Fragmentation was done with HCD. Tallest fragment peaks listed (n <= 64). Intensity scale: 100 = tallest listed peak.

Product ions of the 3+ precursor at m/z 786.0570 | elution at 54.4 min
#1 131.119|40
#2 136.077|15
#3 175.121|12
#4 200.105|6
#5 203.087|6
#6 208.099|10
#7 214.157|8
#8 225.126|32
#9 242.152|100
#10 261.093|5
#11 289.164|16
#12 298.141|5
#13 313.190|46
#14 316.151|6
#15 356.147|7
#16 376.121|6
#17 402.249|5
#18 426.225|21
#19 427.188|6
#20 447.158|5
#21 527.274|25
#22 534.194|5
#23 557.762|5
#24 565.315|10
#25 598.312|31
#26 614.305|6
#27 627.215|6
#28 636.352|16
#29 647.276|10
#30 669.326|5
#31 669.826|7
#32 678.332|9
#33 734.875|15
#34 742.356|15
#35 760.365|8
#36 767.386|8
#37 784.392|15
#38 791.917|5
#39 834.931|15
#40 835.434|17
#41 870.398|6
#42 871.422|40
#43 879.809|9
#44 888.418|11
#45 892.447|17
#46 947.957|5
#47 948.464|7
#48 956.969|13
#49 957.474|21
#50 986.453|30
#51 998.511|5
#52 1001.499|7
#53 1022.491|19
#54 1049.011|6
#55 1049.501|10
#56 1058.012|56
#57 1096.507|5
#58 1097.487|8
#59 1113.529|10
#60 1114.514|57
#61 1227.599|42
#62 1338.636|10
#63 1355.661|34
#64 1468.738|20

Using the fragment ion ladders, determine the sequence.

Precursor m/z 786.0570, charge 3+, neutral mass 2355.149 Da.

The y ladder begins at 19.018 (water plus a proton) and is read from the C-terminus:
y1 175.121: +156.103 = R
y2 289.164: +114.043 = N
y3 426.225: +137.061 = H
y4 527.274: +101.049 = T
y5 598.312: +71.038 = A
y6 784.392: +186.080 = W
y7 871.422: +87.030 = S
y8 986.453: +115.031 = D
y9 1114.514: +128.061 = Q
y10 1227.599: +113.085 = L/I
y11 1355.661: +128.062 = Q
y12 1468.738: +113.077 = L/I
What is left from the last y ion to MH+: 887.42 = a gap, left open

The b series is read from the N-terminus and starts from a proton (1.007):
b2 242.152: +241.145 = a gap that fits L/I + Q (order open)
b3 313.190: +71.038 = A
b 888.418: +575.228 = a gap, left open
b 1001.499: +113.081 = L/I

These singly charged ions give only part of the sequence: (241.145 Da)A(575.228 Da)LQLQDSWATHNR. L = Leu or Ile.

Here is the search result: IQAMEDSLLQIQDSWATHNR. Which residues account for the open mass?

241.145 = IQ (calculated 241.143)
575.228 = MEDSL (calculated 575.226)
Peptide mass: 2355.128 Da (calculated).

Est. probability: 0.99
Annotated peaks: 175.121 y1, 289.164 y2, 426.225 y3, 527.274 y4, 598.312 y5, 784.392 y6, 871.422 y7, 986.453 y8, 1114.514 y9, 557.762 y9(2+), 1227.599 y10, 614.305 y10(2+), 1355.661 y11, 678.332 y11(2+), 1468.738 y12, 734.875 y12(2+), 834.931 y14(2+), 892.447 y15(2+), 956.969 y16(2+), 1022.491 y17(2+), 1058.012 y18(2+), 242.152 b2, 313.190 b3, 888.418 b8, 1001.499 b9, 1096.507 y9-H2O, 1097.487 y9-NH3, 1338.636 y11-NH3, 669.326 y11-H2O(2+), 669.826 y11-NH3(2+), 947.957 y16-H2O(2+), 948.464 y16-NH3(2+), 1049.011 y18-H2O(2+), 1049.501 y18-NH3(2+), 1113.529 y19-NH3(2+), 225.126 b2-NH3, 214.157 a2, 200.105 internal-QA, 203.087 internal-AM, 261.093 internal-ME, 298.141 internal-DSL-H2O, 316.151 internal-DSL, 376.121 internal-MED, 447.158 internal-AMED, 835.434 y14(2+)+i, 957.474 y16(2+)+i